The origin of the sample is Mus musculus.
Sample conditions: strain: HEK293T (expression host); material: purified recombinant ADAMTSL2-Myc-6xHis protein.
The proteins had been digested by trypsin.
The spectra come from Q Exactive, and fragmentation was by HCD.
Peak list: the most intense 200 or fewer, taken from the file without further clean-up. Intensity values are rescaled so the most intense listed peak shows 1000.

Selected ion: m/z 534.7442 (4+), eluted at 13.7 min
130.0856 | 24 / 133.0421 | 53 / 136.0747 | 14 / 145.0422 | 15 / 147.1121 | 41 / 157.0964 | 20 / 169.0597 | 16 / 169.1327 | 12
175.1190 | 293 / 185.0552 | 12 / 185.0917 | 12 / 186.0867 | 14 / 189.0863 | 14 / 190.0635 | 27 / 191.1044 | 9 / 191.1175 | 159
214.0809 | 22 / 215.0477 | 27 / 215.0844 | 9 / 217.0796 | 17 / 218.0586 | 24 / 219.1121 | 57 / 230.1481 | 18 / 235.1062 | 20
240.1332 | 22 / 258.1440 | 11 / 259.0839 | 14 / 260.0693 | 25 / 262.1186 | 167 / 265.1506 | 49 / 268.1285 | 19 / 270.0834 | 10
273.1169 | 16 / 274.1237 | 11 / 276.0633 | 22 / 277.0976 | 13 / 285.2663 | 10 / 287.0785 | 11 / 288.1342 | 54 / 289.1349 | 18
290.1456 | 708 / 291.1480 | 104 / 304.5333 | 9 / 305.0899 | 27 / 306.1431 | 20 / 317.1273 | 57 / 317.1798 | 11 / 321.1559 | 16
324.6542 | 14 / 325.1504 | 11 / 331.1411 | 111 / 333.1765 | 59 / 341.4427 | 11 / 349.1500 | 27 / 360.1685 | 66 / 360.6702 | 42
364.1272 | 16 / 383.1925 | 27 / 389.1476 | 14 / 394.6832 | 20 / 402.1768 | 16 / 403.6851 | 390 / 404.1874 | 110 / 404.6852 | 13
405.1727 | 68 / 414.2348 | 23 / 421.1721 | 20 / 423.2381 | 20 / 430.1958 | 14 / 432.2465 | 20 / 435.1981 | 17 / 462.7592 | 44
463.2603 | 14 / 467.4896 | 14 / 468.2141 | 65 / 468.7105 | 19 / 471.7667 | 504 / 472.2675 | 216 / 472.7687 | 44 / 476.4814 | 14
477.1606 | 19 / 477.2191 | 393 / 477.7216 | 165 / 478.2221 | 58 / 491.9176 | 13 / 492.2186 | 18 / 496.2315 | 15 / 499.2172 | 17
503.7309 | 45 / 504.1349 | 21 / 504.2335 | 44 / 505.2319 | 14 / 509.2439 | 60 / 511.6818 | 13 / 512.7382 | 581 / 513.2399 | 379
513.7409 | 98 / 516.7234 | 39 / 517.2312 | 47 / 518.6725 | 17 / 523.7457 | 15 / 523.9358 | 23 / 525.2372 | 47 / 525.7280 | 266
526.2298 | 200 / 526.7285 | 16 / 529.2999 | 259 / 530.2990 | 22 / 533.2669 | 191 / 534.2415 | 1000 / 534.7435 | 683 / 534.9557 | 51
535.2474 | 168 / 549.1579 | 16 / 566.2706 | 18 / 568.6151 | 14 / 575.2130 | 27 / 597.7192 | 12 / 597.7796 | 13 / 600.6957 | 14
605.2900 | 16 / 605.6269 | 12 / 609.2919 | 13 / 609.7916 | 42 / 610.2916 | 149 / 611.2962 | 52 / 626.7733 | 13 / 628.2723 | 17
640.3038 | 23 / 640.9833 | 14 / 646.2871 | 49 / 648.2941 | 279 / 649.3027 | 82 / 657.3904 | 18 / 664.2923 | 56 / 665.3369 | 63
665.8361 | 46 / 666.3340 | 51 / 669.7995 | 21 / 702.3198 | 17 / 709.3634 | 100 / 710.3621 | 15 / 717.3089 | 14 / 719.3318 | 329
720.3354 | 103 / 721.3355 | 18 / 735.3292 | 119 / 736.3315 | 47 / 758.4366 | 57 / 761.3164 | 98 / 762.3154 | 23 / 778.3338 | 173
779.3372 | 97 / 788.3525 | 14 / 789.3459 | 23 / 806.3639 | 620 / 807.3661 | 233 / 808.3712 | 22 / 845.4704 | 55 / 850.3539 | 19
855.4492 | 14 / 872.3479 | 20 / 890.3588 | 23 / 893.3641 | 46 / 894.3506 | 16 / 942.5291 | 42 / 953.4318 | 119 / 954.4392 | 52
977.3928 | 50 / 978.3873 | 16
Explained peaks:
130.09 y1-NH3
133.04 imm C(cam)
147.11 y1
190.06 a1
218.06 b1
258.14 y2-H2O
265.15 y5^2+
277.10 a2
287.08 b2-H2O
305.09 b2
333.18 y3
414.23 y4-H2O
423.24 y8^2+
432.25 y4
462.76 y9-H2O^2+
463.26 y9-H2O^2+ 13C
471.77 y9^2+
472.27 y9^2+ 13C
472.77 y9^2+ 13C2
529.30 y5
530.30 y5 13C
534.74 p^4+
549.16 b4
597.72 b9^2+
609.29 y11^2+
640.30 y17^3+
657.39 y6
758.44 y7
845.47 y8
942.53 y9
Peptide: (cam)-C(cam)SEDEKLC(cam)DPSTKPVGEK
Certainty: probable, 90%
Mods: carbamidomethylation on the N-terminus, carbamidomethylation on C1 and carbamidomethylation on C8 | Elemental formula: C86H142N24O35S2 | Monoisotopic mass: 2134.9511 Da | Taxon: Mus musculus | Order not fixed by the main ion series: E3-D4, E5-L7, C8-D9, G16-E17